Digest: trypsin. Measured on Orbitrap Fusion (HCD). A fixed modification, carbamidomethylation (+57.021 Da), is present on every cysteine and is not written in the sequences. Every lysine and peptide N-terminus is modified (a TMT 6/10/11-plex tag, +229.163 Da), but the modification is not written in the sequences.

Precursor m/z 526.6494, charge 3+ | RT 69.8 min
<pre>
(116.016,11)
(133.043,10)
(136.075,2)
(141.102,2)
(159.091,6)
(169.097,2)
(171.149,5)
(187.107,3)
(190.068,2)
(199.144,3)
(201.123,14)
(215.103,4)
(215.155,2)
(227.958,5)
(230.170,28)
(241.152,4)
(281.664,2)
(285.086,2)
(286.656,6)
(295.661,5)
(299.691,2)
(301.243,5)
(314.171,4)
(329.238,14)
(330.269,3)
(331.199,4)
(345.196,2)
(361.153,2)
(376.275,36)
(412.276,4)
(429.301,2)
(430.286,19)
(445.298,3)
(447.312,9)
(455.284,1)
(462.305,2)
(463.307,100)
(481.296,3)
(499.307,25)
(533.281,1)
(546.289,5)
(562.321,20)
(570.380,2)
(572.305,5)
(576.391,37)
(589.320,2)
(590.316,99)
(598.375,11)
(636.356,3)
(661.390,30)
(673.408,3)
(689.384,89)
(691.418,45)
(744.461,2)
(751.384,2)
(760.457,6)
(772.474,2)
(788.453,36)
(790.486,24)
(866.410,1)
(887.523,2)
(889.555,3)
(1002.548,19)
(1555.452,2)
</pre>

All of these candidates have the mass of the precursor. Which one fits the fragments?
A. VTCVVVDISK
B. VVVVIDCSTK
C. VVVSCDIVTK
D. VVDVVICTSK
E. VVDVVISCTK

(A)
b and y ions that find a matching peak: 13 for A, 2 for B, 4 for C, 3 for D and 2 for E.

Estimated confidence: confident, 99%
Peak assignments: 133.043 (immonium C(cam)); 171.149 (internal-VV-CO); 187.107 (internal-VD-CO); 199.144 (internal-VV); 201.123 (internal-IS); 215.103 (internal-VD); 230.170 (intact tag); 301.243 (a1+); 314.171 (internal-VVD); 329.238 (b1+); 361.153 (internal-TCV); 376.275 (y1+); 412.276 (b2-H2O+); 430.286 (b2+); 445.298 (y2-H2O+); 463.307 (y2+); 562.321 (a3+); 572.305 (b3-H2O+); 576.391 (y3+); 590.316 (b3+); 661.390 (a4+); 673.408 (y4-H2O+); 689.384 (b4+); 691.418 (y4+); 760.457 (a5+); 772.474 (y5-H2O+); 788.453 (b5+); 790.486 (y5+); 887.523 (b6+); 889.555 (y6+); 1002.548 (b7+)